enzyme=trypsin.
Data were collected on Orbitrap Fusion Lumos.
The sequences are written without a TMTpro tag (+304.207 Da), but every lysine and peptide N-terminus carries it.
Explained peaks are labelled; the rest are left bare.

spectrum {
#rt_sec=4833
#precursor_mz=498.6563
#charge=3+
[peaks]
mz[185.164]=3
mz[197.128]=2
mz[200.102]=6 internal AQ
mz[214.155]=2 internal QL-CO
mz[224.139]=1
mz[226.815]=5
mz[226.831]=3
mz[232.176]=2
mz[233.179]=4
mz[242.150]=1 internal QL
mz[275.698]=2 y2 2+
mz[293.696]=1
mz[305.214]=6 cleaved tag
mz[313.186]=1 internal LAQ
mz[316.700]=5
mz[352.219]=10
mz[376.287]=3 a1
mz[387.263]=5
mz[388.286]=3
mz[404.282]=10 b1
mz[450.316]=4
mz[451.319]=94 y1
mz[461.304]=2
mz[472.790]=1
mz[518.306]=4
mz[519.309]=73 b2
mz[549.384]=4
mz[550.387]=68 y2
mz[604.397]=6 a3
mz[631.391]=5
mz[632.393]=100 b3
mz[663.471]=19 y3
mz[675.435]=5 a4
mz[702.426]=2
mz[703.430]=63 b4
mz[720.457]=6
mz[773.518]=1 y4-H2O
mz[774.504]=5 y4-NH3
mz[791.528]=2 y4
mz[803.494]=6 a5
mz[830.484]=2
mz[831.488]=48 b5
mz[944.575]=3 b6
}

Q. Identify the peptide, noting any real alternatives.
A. VDLAQLVK
Match confidence: near certain
Could also be: -

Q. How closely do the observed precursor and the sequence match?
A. The calculated m/z equals 498.6564; accordingly, the error equals -0.2 ppm.